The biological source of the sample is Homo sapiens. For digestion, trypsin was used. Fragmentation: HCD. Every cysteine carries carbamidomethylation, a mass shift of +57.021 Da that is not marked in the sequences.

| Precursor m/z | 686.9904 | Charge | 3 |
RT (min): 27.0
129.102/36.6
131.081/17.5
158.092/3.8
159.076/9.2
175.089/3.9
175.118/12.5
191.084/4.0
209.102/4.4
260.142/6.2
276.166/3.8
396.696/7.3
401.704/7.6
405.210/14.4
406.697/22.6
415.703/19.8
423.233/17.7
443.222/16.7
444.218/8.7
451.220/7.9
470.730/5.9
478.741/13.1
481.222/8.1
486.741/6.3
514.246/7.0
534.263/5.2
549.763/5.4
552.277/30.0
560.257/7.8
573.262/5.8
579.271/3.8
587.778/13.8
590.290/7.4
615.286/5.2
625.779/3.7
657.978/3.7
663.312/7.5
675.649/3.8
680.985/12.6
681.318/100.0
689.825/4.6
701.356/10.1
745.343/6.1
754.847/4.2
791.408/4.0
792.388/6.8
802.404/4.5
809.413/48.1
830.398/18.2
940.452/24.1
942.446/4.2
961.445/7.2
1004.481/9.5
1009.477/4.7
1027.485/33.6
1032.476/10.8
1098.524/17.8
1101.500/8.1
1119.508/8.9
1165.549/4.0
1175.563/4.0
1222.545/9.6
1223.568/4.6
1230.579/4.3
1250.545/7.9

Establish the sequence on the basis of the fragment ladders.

The precursor appears at m/z 686.9904 with charge 3+; its neutral mass is 2057.949 Da.

y-ion series, C-terminus onward, starting at 19.018 (water plus a proton):
y1 175.118: +156.100 = R
y2 276.166: +101.048 = T
y3 423.233: +147.067 = F
y4 552.277: +129.044 = E
y5 681.318: +129.041 = E
y6 809.413: +128.095 = K
y7 940.452: +131.039 = M
y8 1027.485: +87.033 = S
y9 1098.524: +71.039 = A
The last y ion falls 960.43 short of MH+, which corresponds to a gap of unknown composition

b series, N-terminal residue first, counted from a proton (1.007):
b2 159.076: +158.069 = maybe A + S, or G + T; order not shown
b4 444.218: +285.142 = maybe E + R, or V + W; order not shown
b5 573.262: +129.044 = E
b6 701.356: +128.094 = K
b7 830.398: +129.042 = E
b8 961.445: +131.047 = M
b9 1032.476: +71.031 = A
b10 1119.508: +87.032 = S
b11 1250.545: +131.037 = M

The steps fix [158.069 Da][285.142 Da]EKEMASMKEEFTR, where a mass stands for residues that they leave open.

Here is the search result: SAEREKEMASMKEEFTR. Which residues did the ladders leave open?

- SA: calculated 158.069, observed 158.069
- ER: calculated 285.144, observed 285.142
The whole peptide comes to 2057.951 Da, against 2057.949 measured.

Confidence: 99%
Fragment assignments:
m/z 131.081: a2
m/z 158.092: y1-NH3
m/z 159.076: b2
m/z 175.118: y1
m/z 260.142: internal-MK
m/z 276.166: y2
m/z 396.696: y6-NH3++
m/z 405.210: y6++
m/z 406.697: b7-H2O++
m/z 415.703: b7++
m/z 423.233: y3
m/z 444.218: b4
m/z 470.730: y7++
m/z 481.222: b8++
m/z 514.246: y8++
m/z 534.263: y4-H2O
m/z 549.763: y9++
m/z 552.277: y4
m/z 560.257: b10++
m/z 573.262: b5
m/z 615.286: y10++
m/z 625.779: b11++
m/z 657.978: y16+++
m/z 663.312: y5-H2O
m/z 680.985: p-H2O+++
m/z 681.318: y5
m/z 689.825: b12++
m/z 701.356: b6
m/z 745.343: b13-H2O++
m/z 791.408: y6-H2O
m/z 792.388: y6-NH3
m/z 802.404: a7
m/z 809.413: y6
m/z 830.398: b7
m/z 940.452: y7
m/z 961.445: b8
m/z 1004.481: a9
m/z 1009.477: y8-H2O
m/z 1027.485: y8
m/z 1032.476: b9
m/z 1098.524: y9
m/z 1101.500: b10-H2O
m/z 1119.508: b10
m/z 1222.545: a11
m/z 1250.545: b11